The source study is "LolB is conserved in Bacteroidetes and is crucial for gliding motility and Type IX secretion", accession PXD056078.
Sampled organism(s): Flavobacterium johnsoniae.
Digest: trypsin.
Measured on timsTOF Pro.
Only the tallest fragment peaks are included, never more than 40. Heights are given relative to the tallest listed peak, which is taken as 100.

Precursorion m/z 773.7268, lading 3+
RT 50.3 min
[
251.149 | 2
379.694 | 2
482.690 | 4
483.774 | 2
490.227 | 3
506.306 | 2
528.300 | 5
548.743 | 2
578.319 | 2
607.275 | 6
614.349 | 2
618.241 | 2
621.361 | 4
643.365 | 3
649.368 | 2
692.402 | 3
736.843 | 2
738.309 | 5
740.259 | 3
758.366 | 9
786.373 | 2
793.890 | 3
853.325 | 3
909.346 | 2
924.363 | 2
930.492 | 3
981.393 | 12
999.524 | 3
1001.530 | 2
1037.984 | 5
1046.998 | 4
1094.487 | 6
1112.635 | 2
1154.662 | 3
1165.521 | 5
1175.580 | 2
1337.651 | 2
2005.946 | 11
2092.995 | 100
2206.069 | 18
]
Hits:
- IISGYSILHAVALGADMC[Carbamidomethyl]NSAR (0.99)
Mods: carbamidomethylation on C18
Elemental formula: C99H163N29O31S2
Calculated mass: 2318.1511 Da
Error: +3.2 ppm
Bonds covered: 11 of 21
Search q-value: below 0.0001
Observed mass: 2318.159 Da
Order not fixed by the main ion series: G4-L8, H9-A10, M17-R22
Annotated peaks: 251.149 LH internal, 482.690 y(9)-NH3++, 483.774 b(9)-H2O++, 528.300 b(10)++, 736.843 y(14)++, 738.309 y(6), 853.325 y(7), 924.363 y(8), 981.393 y(9), 1037.984 y(20)-H2O++, 1046.998 y(20)++, 1094.487 y(10), 1154.662 b(11), 1165.521 y(11), 2005.946 y(19), 2092.995 y(20), 2206.069 y(21)